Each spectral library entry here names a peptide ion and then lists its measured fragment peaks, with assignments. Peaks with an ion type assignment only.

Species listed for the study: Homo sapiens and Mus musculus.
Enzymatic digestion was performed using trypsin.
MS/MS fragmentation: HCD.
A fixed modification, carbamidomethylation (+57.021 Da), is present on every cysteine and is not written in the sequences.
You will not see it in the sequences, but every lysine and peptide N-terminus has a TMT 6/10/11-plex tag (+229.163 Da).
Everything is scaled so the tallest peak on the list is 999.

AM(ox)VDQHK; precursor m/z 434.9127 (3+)
110.07 314 = imm H
230.17 554 = cleaved tag
244.09 13 = internal DQ
257.17 412 = y2(2+)
266.13 13 = internal QH
273.21 89 = a1
301.21 234 = b1
312.69 402 = y3-NH3(2+)
321.20 22 = y3(2+)
359.25 22 = y1-NH3
376.28 999 = y1
378.71 24 = y4(2+)
384.24 233 = b2-CH4SO
413.58 40 = precursor-CH4SO(3+)
413.91 45 = precursor-CH4SO(3+) iso1
429.24 17 = precursor-NH3(3+)
448.24 207 = b2
483.31 137 = b3-CH4SO
495.32 15 = y2-H2O
513.33 278 = y2
519.32 38 = a3
547.31 56 = b3
598.34 630 = b4-CH4SO
624.37 85 = y3-NH3
641.39 35 = y3
662.34 151 = b4
726.40 112 = b5-CH4SO
756.42 30 = y4
762.40 22 = a5
790.39 33 = b5
Assignment confidence: near certain, 99%

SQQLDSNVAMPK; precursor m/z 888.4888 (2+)
230.17 867 = cleaved tag
289.21 53 = a1
317.20 239 = b1
376.27 210 = y1
445.26 163 = b2
473.33 999 = y2
545.32 101 = a3
573.32 199 = b3
604.37 155 = y3
675.41 91 = y4
686.40 102 = b4
801.43 255 = b5
879.99 77 = precursor-NH3(2+)
975.53 84 = y7
985.48 59 = b7-NH3
1002.50 215 = b7
1101.57 119 = b8
1172.60 189 = b9
1173.61 269 = b9 iso1
Assignment confidence: near certain, 99%

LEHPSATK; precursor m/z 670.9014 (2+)
110.07 97 = imm H
230.17 999 = cleaved tag
315.26 134 = a1
343.25 192 = b1
376.27 177 = y1
444.30 91 = a2
472.30 399 = b2
477.32 73 = y2
548.36 84 = y3
581.36 101 = a3
609.35 204 = b3
635.40 98 = y4
732.44 372 = y5
Assignment confidence: near certain, 99%

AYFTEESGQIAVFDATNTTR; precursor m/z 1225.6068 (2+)
175.12 246 = y1
230.17 947 = cleaved tag
259.14 76 = y2-NH3
273.12 81 = internal SGQ
273.21 413 = a1
276.17 72 = y2
301.21 860 = b1
436.27 233 = a2
464.27 582 = b2
474.22 102 = y4-NH3
583.34 191 = a3
611.34 374 = b3
663.34 999 = y6
712.39 167 = b4
778.37 141 = y7
813.43 119 = a5
841.43 167 = b5
925.44 139 = y8
970.47 212 = b6
1024.51 87 = y9
1057.51 125 = b7
1095.55 129 = y10
1114.53 99 = b8
1115.53 100 = b8 iso1
1208.62 153 = y11
1217.09 244 = precursor-NH3(2+)
1242.57 226 = b9
1243.58 281 = b9 iso1
1355.65 97 = b10
1356.65 124 = b10 iso1
1393.73 84 = y13
1480.72 137 = y14
Assignment confidence: near certain, 99%